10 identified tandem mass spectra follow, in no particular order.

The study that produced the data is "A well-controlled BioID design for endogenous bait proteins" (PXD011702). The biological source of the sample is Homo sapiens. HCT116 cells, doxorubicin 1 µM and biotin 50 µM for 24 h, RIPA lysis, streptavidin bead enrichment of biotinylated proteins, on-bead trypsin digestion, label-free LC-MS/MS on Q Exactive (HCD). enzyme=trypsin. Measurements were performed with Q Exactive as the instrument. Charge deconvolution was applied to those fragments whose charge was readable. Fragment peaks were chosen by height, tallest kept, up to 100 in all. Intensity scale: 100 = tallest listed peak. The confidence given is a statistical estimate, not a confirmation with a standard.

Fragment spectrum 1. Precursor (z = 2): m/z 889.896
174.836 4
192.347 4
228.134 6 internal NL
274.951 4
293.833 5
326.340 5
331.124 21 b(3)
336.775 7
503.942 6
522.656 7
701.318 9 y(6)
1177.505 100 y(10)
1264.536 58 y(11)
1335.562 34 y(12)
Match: SENLASPSEYPENGER
Assignment confidence: 0.90
Formula: C73H111N21O31
Calculated mass: 1777.7755 Da
Measured neutral mass: 1777.777 Da

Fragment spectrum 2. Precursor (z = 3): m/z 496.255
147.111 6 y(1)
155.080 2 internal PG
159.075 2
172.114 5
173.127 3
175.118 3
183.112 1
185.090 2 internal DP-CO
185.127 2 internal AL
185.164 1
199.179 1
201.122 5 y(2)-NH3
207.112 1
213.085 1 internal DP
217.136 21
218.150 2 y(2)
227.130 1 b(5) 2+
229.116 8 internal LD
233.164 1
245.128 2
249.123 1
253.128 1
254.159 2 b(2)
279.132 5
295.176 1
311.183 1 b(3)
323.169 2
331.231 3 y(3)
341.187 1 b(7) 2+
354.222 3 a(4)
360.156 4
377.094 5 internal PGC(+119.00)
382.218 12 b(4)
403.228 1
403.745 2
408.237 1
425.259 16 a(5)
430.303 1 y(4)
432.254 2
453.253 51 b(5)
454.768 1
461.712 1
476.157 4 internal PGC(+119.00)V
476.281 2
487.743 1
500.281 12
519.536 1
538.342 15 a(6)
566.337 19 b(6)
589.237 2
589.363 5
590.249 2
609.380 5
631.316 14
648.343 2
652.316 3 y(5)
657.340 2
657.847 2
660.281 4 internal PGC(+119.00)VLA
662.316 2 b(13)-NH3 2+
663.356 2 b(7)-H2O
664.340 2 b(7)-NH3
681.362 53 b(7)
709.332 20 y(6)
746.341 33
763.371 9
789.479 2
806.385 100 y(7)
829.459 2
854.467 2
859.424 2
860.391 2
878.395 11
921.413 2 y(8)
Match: RPGAALDPGC(+119.00)VLAK
Assignment confidence: 0.90
Formula: C62H107N19O19S2
Calculated mass: 1485.7432 Da
Measured neutral mass: 1485.743 Da

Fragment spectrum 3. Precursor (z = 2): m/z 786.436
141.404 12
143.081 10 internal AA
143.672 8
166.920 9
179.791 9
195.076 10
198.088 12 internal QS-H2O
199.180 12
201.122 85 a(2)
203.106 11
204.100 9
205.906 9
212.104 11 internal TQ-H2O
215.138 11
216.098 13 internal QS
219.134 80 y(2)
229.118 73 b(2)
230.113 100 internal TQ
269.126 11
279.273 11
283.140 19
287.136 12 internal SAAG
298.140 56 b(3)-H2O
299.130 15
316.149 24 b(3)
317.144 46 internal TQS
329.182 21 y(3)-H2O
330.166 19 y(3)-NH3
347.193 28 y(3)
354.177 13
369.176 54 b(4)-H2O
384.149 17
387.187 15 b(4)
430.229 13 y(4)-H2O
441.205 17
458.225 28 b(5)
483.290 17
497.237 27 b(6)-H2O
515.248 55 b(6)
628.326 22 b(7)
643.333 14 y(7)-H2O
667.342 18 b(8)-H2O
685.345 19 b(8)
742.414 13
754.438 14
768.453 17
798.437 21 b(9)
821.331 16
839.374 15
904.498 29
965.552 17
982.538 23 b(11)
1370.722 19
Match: DLSAAGIGLLAAATQSL
Assignment confidence: 0.99
Formula: C68H118N18O24
Calculated mass: 1570.8566 Da
Measured neutral mass: 1570.857 Da

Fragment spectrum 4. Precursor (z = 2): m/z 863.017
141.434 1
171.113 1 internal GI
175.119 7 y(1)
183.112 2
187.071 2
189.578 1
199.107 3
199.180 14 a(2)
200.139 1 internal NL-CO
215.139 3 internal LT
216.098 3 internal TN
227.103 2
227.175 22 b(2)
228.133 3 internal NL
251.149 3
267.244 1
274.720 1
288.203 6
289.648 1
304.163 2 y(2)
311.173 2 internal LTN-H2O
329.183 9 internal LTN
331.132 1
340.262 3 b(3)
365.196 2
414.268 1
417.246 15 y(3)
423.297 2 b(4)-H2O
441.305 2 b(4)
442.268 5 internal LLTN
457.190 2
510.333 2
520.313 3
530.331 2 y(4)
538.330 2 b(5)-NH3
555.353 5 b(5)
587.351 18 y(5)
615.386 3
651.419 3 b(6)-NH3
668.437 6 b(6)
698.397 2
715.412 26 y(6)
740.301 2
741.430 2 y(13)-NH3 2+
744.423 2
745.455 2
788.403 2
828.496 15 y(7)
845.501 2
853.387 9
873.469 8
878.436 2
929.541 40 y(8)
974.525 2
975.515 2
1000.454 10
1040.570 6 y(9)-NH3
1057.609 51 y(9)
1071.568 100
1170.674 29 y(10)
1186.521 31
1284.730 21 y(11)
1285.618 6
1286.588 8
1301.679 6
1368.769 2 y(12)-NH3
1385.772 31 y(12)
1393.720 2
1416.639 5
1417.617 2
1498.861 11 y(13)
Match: LLLTNLQTIQGILER
Assignment confidence: 0.99
Formula: C77H137N21O23
Calculated mass: 1724.0196 Da
Measured neutral mass: 1724.019 Da

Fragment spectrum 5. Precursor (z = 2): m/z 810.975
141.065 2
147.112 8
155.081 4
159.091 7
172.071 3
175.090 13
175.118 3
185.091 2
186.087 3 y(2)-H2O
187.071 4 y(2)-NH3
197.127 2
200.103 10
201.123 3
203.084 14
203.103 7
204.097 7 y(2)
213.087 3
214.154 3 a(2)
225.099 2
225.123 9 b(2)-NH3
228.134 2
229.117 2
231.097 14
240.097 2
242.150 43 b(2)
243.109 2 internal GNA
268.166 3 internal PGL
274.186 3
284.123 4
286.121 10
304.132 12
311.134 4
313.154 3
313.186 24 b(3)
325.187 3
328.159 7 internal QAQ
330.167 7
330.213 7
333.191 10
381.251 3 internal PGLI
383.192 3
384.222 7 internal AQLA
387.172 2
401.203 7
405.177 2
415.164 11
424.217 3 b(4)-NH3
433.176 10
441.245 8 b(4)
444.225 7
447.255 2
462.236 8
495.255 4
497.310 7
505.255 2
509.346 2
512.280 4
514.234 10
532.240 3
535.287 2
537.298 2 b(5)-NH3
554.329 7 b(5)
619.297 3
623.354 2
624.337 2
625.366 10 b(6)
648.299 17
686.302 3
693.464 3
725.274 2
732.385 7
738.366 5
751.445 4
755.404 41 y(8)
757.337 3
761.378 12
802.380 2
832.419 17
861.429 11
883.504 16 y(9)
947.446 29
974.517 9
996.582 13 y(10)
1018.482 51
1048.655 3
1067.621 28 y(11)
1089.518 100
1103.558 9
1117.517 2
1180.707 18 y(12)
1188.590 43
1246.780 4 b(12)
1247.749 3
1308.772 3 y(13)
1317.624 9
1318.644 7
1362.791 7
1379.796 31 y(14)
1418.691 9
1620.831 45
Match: IQAQLALKPGLIGNAN
Assignment confidence: 0.99
Formula: C72H125N21O21
Calculated mass: 1619.9359 Da
Measured neutral mass: 1619.935 Da

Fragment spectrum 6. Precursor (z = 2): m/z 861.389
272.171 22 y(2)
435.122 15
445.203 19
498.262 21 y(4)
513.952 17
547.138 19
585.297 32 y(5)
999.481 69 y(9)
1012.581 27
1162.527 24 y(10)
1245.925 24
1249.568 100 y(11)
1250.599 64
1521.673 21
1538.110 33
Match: SGDGGVSYTQGQSPEPR
Assignment confidence: 0.90
Formula: C70H108N22O29
Calculated mass: 1720.7653 Da
Measured neutral mass: 1720.763 Da

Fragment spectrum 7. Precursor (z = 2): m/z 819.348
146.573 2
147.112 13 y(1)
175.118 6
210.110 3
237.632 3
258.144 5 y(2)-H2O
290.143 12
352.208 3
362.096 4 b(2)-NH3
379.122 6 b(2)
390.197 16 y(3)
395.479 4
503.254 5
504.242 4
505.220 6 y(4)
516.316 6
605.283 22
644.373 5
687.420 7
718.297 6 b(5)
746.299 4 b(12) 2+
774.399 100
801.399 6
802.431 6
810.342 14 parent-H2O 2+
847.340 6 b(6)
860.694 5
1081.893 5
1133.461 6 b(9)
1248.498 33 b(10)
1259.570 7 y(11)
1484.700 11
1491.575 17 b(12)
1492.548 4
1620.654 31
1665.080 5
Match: C(+119.00)RPLEENTADNEK
Assignment confidence: 0.90
Formula: C63H104N20O27S2
Calculated mass: 1636.6821 Da
Measured neutral mass: 1636.681 Da

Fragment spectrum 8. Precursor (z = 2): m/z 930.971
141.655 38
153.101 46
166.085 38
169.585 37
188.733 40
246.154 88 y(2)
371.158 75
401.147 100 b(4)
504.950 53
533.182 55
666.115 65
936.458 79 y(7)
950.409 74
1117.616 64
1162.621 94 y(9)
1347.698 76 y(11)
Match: PMGDLGQLLFLEWDAR
Assignment confidence: 0.90
Formula: C85H129N21O24S
Calculated mass: 1859.9240 Da
Measured neutral mass: 1859.927 Da

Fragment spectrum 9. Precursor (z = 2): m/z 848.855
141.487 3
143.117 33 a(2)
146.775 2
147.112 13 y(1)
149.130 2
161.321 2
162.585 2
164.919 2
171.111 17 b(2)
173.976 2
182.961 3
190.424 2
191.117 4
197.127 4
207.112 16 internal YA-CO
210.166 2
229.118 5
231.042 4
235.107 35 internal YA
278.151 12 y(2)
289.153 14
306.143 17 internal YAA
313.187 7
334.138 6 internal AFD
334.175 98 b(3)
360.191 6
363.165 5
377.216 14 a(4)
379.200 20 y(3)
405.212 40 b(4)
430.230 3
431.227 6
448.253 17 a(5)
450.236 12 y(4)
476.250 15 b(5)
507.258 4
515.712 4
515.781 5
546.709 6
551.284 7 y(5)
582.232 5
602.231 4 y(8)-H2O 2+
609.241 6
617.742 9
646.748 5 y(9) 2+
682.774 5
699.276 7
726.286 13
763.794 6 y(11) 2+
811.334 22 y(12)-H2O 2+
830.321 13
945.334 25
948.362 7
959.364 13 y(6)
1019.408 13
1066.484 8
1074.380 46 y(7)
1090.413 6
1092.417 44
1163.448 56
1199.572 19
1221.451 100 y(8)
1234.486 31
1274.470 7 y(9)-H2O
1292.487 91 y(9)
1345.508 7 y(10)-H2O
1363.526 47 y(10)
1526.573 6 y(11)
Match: GLYAAFDC(+305.07)TATMK
Assignment confidence: 0.90
Formula: C71H109N17O25S3
Calculated mass: 1695.6943 Da
Measured neutral mass: 1695.695 Da

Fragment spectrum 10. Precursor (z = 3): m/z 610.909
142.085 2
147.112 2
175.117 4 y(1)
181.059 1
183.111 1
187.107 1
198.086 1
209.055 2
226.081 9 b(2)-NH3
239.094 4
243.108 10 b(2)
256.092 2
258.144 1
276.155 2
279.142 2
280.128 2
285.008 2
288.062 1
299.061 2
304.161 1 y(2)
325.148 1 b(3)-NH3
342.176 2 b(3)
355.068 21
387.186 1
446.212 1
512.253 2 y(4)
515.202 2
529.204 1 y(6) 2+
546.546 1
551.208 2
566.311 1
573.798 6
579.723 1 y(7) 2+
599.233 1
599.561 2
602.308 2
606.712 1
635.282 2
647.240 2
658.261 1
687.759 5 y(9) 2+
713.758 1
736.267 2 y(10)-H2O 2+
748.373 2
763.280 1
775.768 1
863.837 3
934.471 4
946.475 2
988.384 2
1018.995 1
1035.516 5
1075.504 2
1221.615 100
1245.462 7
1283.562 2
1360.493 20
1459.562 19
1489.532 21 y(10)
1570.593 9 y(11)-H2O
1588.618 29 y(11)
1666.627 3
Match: NQVDSETHC(+305.07)HAER
Assignment confidence: 0.85
Formula: C69H107N25O30S2
Calculated mass: 1829.7057 Da
Measured neutral mass: 1829.705 Da